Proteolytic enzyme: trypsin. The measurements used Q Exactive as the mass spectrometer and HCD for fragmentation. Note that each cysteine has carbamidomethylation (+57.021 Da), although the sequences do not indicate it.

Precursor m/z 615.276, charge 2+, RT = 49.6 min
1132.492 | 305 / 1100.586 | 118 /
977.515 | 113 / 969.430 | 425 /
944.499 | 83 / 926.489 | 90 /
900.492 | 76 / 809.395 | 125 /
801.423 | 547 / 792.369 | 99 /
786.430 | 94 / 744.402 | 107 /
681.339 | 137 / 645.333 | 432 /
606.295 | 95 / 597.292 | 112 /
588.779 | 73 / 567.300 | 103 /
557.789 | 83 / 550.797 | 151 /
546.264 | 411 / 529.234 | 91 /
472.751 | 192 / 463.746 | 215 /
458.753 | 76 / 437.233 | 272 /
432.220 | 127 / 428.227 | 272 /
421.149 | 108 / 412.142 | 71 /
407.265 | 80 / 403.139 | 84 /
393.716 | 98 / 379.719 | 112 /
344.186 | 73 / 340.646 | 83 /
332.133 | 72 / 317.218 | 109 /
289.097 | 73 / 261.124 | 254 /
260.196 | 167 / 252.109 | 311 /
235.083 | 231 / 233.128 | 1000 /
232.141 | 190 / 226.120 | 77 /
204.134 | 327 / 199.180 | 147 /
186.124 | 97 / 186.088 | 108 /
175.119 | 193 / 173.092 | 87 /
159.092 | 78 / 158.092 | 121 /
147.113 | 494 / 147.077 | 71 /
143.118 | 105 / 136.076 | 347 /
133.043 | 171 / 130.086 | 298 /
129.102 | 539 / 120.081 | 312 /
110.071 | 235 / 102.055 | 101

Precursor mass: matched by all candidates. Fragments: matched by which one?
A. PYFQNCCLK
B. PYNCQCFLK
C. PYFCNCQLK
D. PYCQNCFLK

D

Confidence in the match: 99%
Annotation:
imm. F: 120.081
y_1-H2O: 129.102
y_1-NH3: 130.086
imm. C(cam): 133.043
imm. Y: 136.076
y_1: 147.113
a_2: 233.128
y_2: 260.196
b_2: 261.124
b_3-H2O: 403.139
y_3: 407.265
b_3: 421.149
y_4: 567.300
y_5: 681.339
y_6-NH3: 792.369
y_6: 809.395
y_7: 969.430
y_8: 1132.492